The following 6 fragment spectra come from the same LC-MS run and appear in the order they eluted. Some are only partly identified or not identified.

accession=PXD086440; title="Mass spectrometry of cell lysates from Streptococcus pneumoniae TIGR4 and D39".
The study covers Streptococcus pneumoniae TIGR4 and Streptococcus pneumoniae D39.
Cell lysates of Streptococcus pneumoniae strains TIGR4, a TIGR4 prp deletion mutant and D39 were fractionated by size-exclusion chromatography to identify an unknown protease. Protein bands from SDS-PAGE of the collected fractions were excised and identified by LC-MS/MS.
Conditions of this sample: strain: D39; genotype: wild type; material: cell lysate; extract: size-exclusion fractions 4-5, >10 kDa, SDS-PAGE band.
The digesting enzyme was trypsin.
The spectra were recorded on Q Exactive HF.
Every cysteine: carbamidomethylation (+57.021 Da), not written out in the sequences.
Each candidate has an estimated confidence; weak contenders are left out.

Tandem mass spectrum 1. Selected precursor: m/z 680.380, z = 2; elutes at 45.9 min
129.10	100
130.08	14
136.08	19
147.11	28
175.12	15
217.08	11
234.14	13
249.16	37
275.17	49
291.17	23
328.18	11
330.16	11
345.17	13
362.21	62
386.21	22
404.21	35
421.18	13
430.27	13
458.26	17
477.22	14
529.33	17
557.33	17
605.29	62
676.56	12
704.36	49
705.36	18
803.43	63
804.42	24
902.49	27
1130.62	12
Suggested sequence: KTDLVVVGADAGSK (confidence 99%)
PTMs: none; Matched intensity: 70%; Precursor neutral mass: 1358.745 Da
Peak labels: y1 at 147.11, y2 at 234.14, y3 at 291.17, y4 at 362.21, y5 at 477.22, y7 at 605.29, y8 at 704.36, y9 at 803.43, y10 at 902.49, y12 at 1130.62, b3 at 345.17, b4 at 458.26, b5 at 557.33, y1-H2O at 129.10, y1-NH3 at 130.08, a4 at 430.27, a5 at 529.33, int(TD) at 217.08, int(DLV) at 328.18, int(TDL) at 330.16

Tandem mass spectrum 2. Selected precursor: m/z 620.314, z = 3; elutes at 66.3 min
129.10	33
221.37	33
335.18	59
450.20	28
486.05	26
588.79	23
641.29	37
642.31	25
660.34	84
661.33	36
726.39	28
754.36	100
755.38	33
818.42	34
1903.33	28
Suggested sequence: KYEGYLVSTGTPLDGMK (confidence 90%)
PTMs: none; Matched intensity: 66%; Precursor neutral mass: 1857.920 Da
Peak labels: y3 at 335.18, y4 at 450.20, y6 at 660.34, y8 at 818.42, b5 at 641.29, b6 at 754.36, y1-H2O at 129.10, a6 at 726.39

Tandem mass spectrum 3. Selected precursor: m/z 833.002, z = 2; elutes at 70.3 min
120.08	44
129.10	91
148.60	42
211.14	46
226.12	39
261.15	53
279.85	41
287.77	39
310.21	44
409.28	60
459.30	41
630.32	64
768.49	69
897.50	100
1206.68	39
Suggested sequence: KALEQDLVPIVVVNK (confidence 60%)
Precursor neutral mass: 1663.989 Da
Peak labels: y2 at 261.15, y4 at 459.30, y7 at 768.49, b8 at 897.50, y1-H2O at 129.10, int(VPIV) at 409.28

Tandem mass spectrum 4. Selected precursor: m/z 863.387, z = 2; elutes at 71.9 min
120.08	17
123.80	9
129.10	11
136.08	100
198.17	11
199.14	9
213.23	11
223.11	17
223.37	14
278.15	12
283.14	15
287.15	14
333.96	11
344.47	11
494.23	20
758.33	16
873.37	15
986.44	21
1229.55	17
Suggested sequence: VSYFNELDTYSEMK (confidence 90%)
PTMs: none; Matched intensity: 65%; Precursor neutral mass: 1724.759 Da
Peak labels: y2 at 278.15, y4 at 494.23, y6 at 758.33, y7 at 873.37, y8 at 986.44, y10 at 1229.55, y1-H2O at 129.10, imm. F at 120.08, imm. Y at 136.08

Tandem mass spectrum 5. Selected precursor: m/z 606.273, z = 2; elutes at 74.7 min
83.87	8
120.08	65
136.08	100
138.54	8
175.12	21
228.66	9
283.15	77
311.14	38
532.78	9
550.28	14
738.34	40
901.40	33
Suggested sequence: FYYMGPMFR (confidence 99%)
PTMs: none; Matched intensity: 92%; Precursor neutral mass: 1210.531 Da
Peak labels: y1 at 175.12, y4 at 550.28, y6 at 738.34, y7 at 901.40, b2 at 311.14, a2 at 283.15, imm. F at 120.08, imm. Y at 136.08

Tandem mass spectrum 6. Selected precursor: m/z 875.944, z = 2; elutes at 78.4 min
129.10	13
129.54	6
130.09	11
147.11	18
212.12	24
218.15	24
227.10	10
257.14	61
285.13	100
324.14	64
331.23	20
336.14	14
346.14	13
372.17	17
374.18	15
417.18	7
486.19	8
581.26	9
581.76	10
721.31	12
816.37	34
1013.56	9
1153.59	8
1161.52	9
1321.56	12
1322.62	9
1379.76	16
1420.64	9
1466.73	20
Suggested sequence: HFSPEFAFESAAVLAK (confidence 90%)
PTMs: none; Matched intensity: 61%; Precursor neutral mass: 1749.873 Da
Peak labels: y1 at 147.11, y2 at 218.15, y3 at 331.23, y14 at 1466.73, b2 at 285.13, b3 at 372.17, b7 at 816.37, b13 at 1420.64, y1-H2O at 129.10, y1-NH3 at 130.09, b10-H2O at 1161.52, b10-H2O²⁺ at 581.26, a2 at 257.14, int(PEFAFE) at 721.31